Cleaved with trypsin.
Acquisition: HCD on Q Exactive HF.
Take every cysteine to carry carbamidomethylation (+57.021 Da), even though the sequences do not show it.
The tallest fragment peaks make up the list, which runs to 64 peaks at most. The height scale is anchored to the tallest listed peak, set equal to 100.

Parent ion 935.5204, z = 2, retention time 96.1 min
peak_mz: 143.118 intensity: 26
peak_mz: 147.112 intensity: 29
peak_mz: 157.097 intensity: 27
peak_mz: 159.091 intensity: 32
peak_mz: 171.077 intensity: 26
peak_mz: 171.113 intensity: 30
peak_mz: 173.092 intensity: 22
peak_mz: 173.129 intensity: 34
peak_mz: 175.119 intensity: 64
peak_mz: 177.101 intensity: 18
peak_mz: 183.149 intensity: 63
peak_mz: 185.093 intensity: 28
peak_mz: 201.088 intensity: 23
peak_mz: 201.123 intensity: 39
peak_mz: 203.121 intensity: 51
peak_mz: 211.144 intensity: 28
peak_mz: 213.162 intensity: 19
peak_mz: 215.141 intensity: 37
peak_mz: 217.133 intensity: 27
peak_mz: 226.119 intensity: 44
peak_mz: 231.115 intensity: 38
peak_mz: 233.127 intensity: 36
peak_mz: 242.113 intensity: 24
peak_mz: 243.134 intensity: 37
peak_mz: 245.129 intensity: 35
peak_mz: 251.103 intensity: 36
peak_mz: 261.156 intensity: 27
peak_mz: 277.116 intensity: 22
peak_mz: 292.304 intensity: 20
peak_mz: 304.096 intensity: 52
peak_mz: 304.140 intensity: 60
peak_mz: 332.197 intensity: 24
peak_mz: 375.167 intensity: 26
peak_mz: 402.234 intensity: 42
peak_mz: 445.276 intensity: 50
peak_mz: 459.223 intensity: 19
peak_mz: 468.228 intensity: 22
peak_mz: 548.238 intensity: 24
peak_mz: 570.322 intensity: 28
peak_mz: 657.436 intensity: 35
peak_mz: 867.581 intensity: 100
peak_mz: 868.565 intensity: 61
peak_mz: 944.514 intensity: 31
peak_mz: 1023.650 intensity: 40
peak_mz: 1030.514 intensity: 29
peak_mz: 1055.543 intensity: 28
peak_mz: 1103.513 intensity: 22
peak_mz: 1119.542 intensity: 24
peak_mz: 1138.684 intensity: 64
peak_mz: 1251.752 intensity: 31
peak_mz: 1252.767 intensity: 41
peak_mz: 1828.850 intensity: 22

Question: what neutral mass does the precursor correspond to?
That works out to 1869.026 Da: (m/z − 1.00728) × 2.

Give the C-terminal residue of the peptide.
K (lysine).

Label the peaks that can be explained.
ion	m/z
y1 +K	147.112
y2 +N	261.156
y3 +A	332.197
y4 +L	445.276
y6 +LV	657.436
y8 +PI	867.581
y10 +GV	1023.650
y11 +D	1138.684
y12 +L	1251.752
b2 +MV	231.115
b5 +TSE	548.238
a2	203.121

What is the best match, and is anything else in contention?
MVTSEALDGVPILVLANK
Certainty: 99%